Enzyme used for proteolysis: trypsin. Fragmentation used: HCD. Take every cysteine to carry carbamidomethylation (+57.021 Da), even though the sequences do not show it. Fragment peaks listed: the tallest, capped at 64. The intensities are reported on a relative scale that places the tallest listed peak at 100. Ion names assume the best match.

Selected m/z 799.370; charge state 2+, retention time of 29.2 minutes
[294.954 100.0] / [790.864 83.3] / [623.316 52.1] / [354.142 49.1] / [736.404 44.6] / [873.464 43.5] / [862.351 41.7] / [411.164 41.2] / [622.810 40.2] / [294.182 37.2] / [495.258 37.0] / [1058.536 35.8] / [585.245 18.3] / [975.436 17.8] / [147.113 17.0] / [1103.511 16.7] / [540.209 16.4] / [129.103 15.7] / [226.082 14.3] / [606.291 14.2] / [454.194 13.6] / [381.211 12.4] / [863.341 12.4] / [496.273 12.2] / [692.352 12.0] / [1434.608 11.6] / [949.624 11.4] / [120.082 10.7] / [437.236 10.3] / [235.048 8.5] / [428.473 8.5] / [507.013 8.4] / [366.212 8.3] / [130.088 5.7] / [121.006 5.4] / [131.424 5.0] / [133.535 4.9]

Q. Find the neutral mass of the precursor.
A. 1596.725 Da [(m/z − 1.00728) × 2].

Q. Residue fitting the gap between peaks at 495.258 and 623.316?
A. Between the peaks lies a gap of 128.058, matching glutamine (Q), for which the residue mass is 128.059.

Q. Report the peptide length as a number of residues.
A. Peptide length = 14 residues.

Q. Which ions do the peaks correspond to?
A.
m/z 120.082: imm. F
m/z 129.103: y1-H2O
m/z 130.088: y1-NH3
m/z 147.113: y1
m/z 226.082: b2
m/z 294.182: y2
m/z 354.142: b3
m/z 381.211: y3
m/z 411.164: b4
m/z 437.236: y7²⁺
m/z 495.258: y4
m/z 540.209: b5
m/z 606.291: y5-NH3
m/z 622.810: y11²⁺
m/z 623.316: y5
m/z 736.404: y6
m/z 790.864: precursor-NH3²⁺
m/z 862.351: b8
m/z 873.464: y7
m/z 975.436: b9
m/z 1058.536: y9
m/z 1434.608: b13-NH3

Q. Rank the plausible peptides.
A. [Gln->pyro-Glu]-QNQGEGQHLQNSFK
Estimated probability: 99%

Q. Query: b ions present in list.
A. b2, b3, b4, b5, b8 and b9.

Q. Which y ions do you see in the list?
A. y1, y2, y3, y4, y5, y6, y7, y9 and y11.